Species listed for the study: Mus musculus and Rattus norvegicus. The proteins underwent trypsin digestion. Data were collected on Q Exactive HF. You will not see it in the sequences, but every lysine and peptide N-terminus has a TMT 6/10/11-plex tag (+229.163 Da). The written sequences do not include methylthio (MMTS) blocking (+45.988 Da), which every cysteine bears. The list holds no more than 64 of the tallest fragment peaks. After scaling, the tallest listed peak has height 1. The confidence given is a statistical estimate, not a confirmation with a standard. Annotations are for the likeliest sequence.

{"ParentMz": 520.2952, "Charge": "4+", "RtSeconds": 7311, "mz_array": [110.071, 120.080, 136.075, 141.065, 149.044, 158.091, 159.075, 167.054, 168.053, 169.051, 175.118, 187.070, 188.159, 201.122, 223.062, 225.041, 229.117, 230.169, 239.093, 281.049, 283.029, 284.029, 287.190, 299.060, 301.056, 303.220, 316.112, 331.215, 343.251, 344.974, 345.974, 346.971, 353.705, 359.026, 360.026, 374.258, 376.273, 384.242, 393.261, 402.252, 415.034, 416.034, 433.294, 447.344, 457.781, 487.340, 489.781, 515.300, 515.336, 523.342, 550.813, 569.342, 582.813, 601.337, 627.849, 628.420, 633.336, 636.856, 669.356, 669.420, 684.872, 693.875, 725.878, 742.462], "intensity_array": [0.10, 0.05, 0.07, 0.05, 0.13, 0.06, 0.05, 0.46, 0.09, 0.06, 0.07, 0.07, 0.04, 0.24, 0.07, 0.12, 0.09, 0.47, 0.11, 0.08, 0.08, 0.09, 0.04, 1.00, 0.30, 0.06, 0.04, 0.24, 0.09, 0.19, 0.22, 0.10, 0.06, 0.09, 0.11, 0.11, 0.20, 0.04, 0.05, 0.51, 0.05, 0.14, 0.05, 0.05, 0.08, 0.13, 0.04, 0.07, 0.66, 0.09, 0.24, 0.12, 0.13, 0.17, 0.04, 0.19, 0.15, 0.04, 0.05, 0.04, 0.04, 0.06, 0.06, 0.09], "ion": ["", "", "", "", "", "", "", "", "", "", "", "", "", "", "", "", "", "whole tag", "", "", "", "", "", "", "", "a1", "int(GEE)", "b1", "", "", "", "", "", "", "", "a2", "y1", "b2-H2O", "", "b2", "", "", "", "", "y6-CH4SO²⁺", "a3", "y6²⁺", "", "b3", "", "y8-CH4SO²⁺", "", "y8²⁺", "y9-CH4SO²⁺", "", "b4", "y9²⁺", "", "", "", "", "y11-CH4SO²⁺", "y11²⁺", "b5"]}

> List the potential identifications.
TALINATGEEVAM(+15.99)RK - very high, 99%

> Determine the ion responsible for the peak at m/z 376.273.
The identity of the m/z 376.273 peak is y1: the last residue (K), charge 1+.

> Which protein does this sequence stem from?
Prelamin-A/C (Lmna, P48679, Rattus norvegicus), residues 528 to 542 (not unique: other genes encoding it, 1).